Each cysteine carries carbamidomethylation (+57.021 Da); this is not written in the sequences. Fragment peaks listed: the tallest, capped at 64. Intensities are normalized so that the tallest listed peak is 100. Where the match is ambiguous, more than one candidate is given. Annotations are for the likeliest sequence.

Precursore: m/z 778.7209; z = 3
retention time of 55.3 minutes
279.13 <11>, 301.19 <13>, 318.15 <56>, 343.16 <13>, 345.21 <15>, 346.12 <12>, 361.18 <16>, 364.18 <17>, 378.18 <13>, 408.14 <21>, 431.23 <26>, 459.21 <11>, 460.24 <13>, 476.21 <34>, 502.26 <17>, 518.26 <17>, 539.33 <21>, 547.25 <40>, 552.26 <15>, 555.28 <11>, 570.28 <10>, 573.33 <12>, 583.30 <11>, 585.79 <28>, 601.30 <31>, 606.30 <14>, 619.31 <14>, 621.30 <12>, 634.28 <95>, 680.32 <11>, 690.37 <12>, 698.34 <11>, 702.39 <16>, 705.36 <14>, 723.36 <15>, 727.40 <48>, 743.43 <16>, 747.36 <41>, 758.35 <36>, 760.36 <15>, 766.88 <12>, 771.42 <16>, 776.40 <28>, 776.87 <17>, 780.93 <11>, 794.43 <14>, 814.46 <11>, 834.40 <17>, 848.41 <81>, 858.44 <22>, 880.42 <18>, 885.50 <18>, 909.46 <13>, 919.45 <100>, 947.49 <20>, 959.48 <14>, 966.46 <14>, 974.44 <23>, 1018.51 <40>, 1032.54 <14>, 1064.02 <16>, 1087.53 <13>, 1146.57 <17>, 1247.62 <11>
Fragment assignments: 318.15 (b3) | 361.18 (y3) | 431.23 (b4) | 476.21 (y4) | 518.26 (b5) | 547.25 (y5) | 570.28 (internal PEEIT) | 601.30 (b6-H2O) | 619.31 (b6) | 634.28 (y6) | 747.36 (y7) | 848.41 (y8) | 919.45 (y9) | 974.44 (b9) | 1018.51 (y10) | 1087.53 (b10) | 1146.57 (y11) | 1247.62 (y12)
Plausible peptides:
#1 AVM[+15.9949]ISTPEEITQVATISAN[+0.9840]GER, 98%
Modified residues: oxidation on M3 and deamidation on N19
Molecular formula: C97H164N26O38S
Intensity explained: 47%
Backbone bonds with an ion: 15 of 21
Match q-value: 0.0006
Neutral mass: 2333.141 Da

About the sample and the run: Organism of origin: Arabidopsis thaliana. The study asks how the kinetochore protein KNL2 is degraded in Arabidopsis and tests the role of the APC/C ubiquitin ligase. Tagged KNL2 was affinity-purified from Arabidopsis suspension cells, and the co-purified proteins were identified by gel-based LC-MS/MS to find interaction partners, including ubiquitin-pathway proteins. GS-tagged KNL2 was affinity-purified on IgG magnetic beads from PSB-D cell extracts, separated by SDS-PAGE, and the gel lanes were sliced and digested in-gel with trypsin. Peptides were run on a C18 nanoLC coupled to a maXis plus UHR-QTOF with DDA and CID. Conditions of this sample: extract: IgG bead affinity purification, in-gel tryptic digest. Enzyme: trypsin. For these measurements the instrument was maXis.